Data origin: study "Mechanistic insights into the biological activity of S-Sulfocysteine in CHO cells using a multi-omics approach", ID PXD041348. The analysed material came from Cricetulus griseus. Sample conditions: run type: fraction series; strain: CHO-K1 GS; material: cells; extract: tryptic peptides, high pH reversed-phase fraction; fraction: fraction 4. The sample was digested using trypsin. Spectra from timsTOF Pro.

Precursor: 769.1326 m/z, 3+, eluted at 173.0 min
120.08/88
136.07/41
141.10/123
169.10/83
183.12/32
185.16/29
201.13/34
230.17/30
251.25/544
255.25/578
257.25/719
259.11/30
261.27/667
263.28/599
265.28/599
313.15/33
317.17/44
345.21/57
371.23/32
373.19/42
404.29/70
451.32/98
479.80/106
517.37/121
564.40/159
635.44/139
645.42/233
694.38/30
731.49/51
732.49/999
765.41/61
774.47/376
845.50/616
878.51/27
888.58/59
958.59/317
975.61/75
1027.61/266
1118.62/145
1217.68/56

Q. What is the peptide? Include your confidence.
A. (tmtpro)-VLQEALC(cam)VISGVPALK(tmtpro)
Confidence in the match: 99%

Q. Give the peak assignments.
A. internal LC(cam)V = 373.19; b1 = 404.29; y1 = 451.32; y7-17^2+ = 479.80; b2 = 517.37; y2 = 564.40; y3 = 635.44; b3 = 645.42; y4 = 732.49; b4 = 774.47; b5 = 845.50; y6 = 888.58; b6 = 958.59; y7 = 975.61; b7 = 1118.62; b8 = 1217.68

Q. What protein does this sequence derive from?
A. Translational activator GCN1 (I79_001227, G3GU75), residues 645 to 660 (shared; other genes: 2).